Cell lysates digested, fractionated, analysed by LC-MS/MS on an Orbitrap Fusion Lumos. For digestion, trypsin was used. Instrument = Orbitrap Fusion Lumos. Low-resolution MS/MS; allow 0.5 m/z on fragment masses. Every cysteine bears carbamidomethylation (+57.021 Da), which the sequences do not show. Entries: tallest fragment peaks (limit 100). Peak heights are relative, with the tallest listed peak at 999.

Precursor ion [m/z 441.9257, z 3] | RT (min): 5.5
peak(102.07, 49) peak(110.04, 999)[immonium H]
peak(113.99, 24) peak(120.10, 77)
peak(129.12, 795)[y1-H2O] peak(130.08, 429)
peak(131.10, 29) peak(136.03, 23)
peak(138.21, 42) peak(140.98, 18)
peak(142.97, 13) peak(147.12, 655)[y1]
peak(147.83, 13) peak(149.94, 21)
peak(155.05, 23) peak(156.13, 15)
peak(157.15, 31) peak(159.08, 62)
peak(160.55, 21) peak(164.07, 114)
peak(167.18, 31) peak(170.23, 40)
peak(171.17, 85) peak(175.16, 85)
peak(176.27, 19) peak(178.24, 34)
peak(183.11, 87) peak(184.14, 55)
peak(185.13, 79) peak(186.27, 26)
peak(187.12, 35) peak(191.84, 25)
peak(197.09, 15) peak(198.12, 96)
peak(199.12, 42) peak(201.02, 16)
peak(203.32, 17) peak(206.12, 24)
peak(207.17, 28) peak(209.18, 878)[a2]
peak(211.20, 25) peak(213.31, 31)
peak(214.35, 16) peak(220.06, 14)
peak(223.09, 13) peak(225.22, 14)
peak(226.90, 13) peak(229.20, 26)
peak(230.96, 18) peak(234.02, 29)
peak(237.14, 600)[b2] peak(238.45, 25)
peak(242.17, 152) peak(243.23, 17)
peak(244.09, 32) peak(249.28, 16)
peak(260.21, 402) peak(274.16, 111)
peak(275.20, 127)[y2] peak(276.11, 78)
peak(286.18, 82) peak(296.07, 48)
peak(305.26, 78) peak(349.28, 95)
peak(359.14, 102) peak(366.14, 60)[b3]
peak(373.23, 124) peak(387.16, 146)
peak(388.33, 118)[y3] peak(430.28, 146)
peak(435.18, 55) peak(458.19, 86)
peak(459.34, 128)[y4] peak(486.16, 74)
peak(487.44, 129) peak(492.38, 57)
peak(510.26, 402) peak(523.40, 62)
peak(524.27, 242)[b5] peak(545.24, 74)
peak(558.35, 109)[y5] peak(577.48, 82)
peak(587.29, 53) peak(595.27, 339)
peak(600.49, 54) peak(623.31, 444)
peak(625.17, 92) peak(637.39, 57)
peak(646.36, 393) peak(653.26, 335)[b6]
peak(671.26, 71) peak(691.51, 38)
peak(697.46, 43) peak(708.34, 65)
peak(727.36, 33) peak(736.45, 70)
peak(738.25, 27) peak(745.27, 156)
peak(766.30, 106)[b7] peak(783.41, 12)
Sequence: HVETGEIVALKK (98%)
Mods: none; Molecular formula: C59H102N16O18; Calculated monoisotopic mass: 1322.7558 Da; Error: -0.4 ppm; Backbone bonds with an ion: 9 of 11; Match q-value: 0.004; Order not shown by the fragments: H1-V2, T4-G5